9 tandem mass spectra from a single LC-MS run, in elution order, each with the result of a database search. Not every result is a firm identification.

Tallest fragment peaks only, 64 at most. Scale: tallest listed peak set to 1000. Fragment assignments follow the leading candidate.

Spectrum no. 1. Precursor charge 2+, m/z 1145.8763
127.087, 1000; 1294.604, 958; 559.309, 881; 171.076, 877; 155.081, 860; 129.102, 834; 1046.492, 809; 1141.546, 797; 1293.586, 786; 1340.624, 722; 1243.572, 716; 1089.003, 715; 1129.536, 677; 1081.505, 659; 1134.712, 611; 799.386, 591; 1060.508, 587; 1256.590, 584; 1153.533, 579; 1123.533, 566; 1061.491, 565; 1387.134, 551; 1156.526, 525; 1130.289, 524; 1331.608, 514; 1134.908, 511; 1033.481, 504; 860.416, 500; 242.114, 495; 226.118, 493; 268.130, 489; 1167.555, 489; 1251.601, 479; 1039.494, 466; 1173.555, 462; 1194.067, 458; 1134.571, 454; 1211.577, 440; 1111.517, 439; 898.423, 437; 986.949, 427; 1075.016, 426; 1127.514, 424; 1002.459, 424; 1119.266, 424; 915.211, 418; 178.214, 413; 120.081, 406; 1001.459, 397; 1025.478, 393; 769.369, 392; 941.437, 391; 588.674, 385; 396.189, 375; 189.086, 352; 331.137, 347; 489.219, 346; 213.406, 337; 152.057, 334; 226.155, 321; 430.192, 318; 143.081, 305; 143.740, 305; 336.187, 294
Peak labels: none made
Shortlist: unassigned

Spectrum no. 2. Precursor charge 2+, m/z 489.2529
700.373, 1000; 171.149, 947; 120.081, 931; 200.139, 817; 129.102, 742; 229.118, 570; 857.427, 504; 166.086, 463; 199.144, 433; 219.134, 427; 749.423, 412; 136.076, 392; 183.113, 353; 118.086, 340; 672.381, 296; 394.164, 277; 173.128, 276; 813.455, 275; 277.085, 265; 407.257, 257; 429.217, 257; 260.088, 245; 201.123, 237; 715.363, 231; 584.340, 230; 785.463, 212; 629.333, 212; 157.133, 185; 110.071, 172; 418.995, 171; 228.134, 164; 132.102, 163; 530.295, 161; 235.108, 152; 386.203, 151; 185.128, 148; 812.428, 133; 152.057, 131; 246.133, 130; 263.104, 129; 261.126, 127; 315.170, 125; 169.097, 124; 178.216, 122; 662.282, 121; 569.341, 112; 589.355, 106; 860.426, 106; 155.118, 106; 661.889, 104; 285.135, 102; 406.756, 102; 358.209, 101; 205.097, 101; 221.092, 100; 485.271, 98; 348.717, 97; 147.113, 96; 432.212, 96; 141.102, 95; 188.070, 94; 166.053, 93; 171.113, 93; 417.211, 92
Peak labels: 118.09 = y1, 394.16 = y3, 199.14 = b2, 584.34 = b6, 860.43 = b8, 229.12 = y2-H2O, 715.36 = y7-CH4SO, 171.15 = a2
Shortlist: {"VVASNIM[Oxidation]EV": "30%", "VEKQVNNF": "5%"}
Different peptides fit this precursor.

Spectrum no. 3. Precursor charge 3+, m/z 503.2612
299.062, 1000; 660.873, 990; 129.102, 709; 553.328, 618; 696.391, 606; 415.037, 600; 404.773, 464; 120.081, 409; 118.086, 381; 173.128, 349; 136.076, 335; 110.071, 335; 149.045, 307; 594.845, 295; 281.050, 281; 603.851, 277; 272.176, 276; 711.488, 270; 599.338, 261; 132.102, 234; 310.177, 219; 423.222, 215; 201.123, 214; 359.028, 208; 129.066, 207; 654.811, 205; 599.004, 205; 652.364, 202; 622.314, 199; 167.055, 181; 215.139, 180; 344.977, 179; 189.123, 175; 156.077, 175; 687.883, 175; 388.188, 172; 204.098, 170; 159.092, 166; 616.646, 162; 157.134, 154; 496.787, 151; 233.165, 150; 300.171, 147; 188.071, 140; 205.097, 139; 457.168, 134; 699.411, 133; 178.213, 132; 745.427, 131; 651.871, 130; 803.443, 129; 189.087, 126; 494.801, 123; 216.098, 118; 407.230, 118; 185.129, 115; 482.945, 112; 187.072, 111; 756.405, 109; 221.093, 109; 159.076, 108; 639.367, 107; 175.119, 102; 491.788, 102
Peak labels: none made
Shortlist: unidentified

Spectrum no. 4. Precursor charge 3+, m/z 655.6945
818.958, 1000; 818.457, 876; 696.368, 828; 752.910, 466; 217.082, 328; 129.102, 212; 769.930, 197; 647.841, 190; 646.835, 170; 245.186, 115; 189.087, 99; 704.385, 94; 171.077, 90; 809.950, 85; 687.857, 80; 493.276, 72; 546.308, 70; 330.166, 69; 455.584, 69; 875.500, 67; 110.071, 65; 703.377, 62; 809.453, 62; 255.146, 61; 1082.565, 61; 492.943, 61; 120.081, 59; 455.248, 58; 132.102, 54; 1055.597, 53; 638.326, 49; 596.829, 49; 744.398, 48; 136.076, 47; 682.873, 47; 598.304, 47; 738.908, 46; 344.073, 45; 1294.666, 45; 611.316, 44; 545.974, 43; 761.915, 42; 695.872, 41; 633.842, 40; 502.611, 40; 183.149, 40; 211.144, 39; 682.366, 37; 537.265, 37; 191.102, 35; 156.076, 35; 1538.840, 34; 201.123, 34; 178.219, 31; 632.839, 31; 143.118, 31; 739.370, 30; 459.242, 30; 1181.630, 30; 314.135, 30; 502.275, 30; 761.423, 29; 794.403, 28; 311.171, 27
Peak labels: 132.10 = y1, 245.19 = y2, 769.93 = y15++, 818.46 = y16++, 545.97 = y16+++, 217.08 = b2, 330.17 = b3, 761.42 = y15-NH3++, 809.45 = y16-H2O++, 809.95 = y16-NH3++, 189.09 = a2, 311.17 = int. PGGV, 537.27 = int. PPGGVE, 546.31 = y16+++ iso1, 818.96 = y16++ iso1
Shortlist: {"TDIPPGGVEEKAKNNAVLL": "90%"}

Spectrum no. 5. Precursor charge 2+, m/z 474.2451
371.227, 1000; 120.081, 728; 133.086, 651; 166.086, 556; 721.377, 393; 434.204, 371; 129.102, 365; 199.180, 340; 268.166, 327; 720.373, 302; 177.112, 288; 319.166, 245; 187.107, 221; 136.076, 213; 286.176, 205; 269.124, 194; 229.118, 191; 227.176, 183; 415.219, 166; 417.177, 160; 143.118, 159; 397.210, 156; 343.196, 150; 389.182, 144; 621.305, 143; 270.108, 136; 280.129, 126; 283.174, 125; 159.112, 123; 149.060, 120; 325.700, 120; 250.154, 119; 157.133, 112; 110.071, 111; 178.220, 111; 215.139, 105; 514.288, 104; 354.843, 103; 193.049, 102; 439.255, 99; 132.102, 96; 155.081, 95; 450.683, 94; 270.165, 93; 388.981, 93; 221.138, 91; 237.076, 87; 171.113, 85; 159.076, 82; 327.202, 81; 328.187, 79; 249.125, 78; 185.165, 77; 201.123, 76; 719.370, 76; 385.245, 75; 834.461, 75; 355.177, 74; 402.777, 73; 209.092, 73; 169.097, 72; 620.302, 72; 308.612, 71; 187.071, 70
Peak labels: 166.09 = y1, 280.13 = y2, 434.20 = y4, 187.11 = b2, 286.18 = b3, 385.25 = b4, 514.29 = b5, 417.18 = y4-NH3, 169.10 = b2-H2O, 268.17 = b3-H2O, 159.11 = a2, 269.12 = int. PGN, 328.19 = int. VVE, 415.22 = int. SVVE, 120.08 = imm. F
Shortlist: {"VSVVEPGNF": "95%"}

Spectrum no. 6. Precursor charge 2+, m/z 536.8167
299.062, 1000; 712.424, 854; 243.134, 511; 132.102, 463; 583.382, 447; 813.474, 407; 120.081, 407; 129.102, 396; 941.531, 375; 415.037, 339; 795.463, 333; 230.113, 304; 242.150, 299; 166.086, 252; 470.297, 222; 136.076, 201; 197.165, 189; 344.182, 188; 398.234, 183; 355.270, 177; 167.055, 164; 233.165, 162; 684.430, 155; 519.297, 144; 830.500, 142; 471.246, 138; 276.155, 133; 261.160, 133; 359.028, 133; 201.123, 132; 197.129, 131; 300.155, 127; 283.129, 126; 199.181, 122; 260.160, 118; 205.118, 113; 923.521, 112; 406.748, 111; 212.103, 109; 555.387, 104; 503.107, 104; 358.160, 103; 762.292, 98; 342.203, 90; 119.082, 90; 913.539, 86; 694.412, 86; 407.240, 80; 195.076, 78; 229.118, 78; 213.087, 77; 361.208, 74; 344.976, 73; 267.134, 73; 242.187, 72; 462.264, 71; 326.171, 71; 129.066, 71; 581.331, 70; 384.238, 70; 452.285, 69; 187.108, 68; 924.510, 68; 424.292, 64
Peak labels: none made
Shortlist: no confident match

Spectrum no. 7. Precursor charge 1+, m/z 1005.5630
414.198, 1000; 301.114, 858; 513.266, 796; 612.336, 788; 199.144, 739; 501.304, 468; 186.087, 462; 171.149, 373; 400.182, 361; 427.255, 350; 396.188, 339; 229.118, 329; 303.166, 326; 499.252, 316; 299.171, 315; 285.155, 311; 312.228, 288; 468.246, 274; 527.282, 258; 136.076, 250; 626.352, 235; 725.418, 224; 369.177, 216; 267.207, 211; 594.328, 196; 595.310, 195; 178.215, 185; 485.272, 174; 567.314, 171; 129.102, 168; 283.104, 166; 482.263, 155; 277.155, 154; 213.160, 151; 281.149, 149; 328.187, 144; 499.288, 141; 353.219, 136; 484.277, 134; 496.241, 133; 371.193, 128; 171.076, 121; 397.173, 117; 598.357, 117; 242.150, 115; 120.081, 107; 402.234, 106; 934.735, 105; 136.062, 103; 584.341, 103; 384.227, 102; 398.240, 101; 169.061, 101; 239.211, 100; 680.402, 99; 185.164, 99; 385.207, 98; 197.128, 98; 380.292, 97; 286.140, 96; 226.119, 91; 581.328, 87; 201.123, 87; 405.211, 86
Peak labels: 281.15 = y2, 199.14 = b2, 312.23 = b3, 427.26 = b4, 484.28 = b5, 612.34 = b6, 725.42 = b7, 594.33 = b6-H2O, 595.31 = b6-NH3, 171.15 = a2, 584.34 = a6, 286.14 = int. LDG, 299.17 = int. GQI, 301.11 = int. DGQ, 328.19 = int. VLD, 385.21 = int. VLDG, 405.21 = int. QIY, 414.20 = int. LDGQ, 136.08 = imm. Y
Shortlist: {"VVLDGQIYV": "95%"}

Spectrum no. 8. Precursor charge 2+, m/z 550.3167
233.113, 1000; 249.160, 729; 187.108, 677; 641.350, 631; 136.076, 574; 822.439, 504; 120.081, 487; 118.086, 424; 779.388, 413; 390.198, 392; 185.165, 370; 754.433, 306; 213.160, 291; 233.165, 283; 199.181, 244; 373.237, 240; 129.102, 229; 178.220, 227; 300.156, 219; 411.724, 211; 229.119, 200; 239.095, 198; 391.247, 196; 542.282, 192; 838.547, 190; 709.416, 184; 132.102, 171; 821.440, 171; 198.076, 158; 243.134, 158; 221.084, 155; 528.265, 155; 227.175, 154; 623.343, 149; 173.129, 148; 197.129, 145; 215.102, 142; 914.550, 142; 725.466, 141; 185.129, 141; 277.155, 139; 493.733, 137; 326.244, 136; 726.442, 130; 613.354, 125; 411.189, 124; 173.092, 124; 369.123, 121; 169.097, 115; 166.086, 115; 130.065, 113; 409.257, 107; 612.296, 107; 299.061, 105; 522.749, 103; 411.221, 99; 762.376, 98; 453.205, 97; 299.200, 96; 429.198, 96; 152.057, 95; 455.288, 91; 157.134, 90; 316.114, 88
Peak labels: none made
Shortlist: unknown

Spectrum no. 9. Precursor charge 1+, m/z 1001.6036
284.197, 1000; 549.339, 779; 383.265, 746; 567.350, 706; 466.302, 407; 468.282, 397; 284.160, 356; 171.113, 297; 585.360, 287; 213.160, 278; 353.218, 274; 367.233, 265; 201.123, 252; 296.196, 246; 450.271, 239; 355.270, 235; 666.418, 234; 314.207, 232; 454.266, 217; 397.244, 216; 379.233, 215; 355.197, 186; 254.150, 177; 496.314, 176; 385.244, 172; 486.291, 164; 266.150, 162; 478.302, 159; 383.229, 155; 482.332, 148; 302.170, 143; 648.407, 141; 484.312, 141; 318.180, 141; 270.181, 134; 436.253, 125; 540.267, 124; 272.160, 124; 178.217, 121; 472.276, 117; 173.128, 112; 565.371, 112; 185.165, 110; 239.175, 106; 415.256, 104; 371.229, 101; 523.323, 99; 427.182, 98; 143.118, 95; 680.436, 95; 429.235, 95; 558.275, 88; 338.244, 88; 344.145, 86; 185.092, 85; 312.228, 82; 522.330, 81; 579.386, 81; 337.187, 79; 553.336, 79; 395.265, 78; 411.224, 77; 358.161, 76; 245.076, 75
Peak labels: 318.18 = y2, 171.11 = b2, 284.20 = b3, 383.27 = b4, 484.31 = b5, 585.36 = b6, 466.30 = b5-H2O, 567.35 = b6-H2O, 666.42 = b7-H2O, 143.12 = a2, 355.27 = a4, 284.16 = int. VTT-H2O, 296.20 = int. LVT-H2O, 302.17 = int. VTT, 312.23 = int. VLV, 314.21 = int. LVT, 415.26 = int. LVTT
Shortlist: {"AVLVTTVLW": "95%"}

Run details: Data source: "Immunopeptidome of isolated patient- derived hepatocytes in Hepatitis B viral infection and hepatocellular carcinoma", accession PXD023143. The sample originates from Homo sapiens. Conditions of this sample: extract: HLA-I bound peptides (immunoprecipitation). No protease was added before measurement. Data were collected with HCD fragmentation on Orbitrap Fusion Lumos.